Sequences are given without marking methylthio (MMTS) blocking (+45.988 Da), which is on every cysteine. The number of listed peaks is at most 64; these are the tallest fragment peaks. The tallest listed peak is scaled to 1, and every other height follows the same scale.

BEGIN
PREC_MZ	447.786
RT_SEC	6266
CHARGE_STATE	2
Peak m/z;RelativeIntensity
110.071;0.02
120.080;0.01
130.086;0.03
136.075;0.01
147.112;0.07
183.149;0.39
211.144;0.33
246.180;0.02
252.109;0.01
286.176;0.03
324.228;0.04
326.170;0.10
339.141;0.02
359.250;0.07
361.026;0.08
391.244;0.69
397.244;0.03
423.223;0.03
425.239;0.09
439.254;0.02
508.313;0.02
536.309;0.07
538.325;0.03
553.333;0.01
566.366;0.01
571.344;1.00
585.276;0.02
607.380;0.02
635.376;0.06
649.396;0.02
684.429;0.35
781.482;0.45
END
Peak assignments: [(130.086, "y1-NH3"), (147.112, "y1"), (183.149, "a2"), (211.144, "b2"), (246.180, "y2"), (286.176, "y5++"), (324.228, "b3"), (326.170, "internal LPD"), (391.244, "y7++"), (423.223, "internal PLPD"), (425.239, "internal PDLV"), (439.254, "internal LPDL"), (508.313, "a5"), (536.309, "b5"), (553.333, "y5-H2O"), (571.344, "y5"), (635.376, "internal PLPDLV"), (649.396, "b6"), (684.429, "y6"), (781.482, "y7")]
Best candidate: LPLPDLVK
Estimated confidence: 0.99
Could also be: none
Modified residues: none | Elemental formula: C43H75N9O11 | Calculated monoisotopic mass: 893.5586 Da | Explained intensity: 92% | Cleavages seen: 6 of 7 | Neutral mass: 893.557 Da | Cleavage: one end was not made by the enzyme | Residues whose order the peaks leave open: P4-D5

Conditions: The origin of the sample is Paramecium triaurelia. Conditions of this sample: strain: 51; material: whole cells; time: about 1.5 h before onset of autogamy; extract: anti-FLAG immunoprecipitation. Proteins were subjected to digestion with trypsin. The instrument was LTQ Orbitrap Elite.